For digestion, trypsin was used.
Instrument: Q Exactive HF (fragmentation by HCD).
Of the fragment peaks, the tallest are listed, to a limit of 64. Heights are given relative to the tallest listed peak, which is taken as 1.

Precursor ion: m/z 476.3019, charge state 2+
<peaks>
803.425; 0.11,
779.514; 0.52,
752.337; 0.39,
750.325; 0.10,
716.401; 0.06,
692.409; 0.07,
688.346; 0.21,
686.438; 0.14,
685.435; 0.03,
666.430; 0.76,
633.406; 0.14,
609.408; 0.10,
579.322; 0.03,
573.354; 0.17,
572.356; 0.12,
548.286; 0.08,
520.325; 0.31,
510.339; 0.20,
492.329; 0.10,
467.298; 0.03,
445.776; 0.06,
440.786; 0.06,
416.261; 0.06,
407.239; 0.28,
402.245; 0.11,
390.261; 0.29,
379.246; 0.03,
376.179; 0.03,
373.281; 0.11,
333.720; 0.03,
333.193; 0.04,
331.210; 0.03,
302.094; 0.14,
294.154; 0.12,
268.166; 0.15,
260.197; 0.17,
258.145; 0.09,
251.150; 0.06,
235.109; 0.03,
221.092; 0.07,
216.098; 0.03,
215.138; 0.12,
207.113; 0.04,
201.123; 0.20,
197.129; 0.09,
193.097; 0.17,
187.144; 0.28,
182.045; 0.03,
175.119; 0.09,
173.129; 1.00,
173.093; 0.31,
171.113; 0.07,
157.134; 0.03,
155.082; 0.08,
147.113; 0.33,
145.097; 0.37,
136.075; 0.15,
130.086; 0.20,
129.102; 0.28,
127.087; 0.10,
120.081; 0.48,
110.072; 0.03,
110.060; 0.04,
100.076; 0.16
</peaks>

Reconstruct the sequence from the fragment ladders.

The precursor, m/z 476.3019 with charge state 2+, has neutral mass 950.589 Da.

y series (read from the C-terminus; start 19.018, water plus a proton):
y1 147.113: +128.095 = K
y2 260.197: +113.084 = L/I
y3 373.281: +113.084 = L/I
y4 510.339: +137.058 = H
y5 609.408: +99.069 = V
y6 666.430: +57.022 = G
y7 779.514: +113.084 = L/I
Subtract the last y ion from the whole peptide (MH+): 172.08 = a mass that would fit A + T

b series (read from the N-terminus; start 1.007, a proton):
b2 173.093: +172.086 = a mass that would fit A + T
b 579.322: +406.229 = an unresolved gap
b 692.409: +113.087 = L/I
Taking water and the last b ion from MH+ leaves 241.18 = a mass that would fit K + L/I

Result: <gap 172.086>LGVHLLK, incomplete where a mass is shown. Mass does not tell L from I, so L stands for either.

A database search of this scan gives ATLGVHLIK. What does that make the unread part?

Gap 172.086 -> AT (172.085)
Its calculated mass is 950.591 Da, and the precursor gives 950.589.

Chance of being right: 0.99
Peaks accounted for: y6 666.430, y7 779.514, a2 145.097, y1 147.113, b2 173.093, y7²⁺ 390.261, internal LGVH 407.239, y1-H2O 129.102, y1-NH3 130.086, y4 510.339, y2 260.197, b3-H2O 268.166, internal GVH 294.154, y3 373.281, y5 609.408, y4-H2O 492.329, b2-H2O 155.082, b7 692.409, y8²⁺ 440.786, immonium H 110.072, y6²⁺ 333.720, b6 579.322, parent-H2O²⁺ 467.298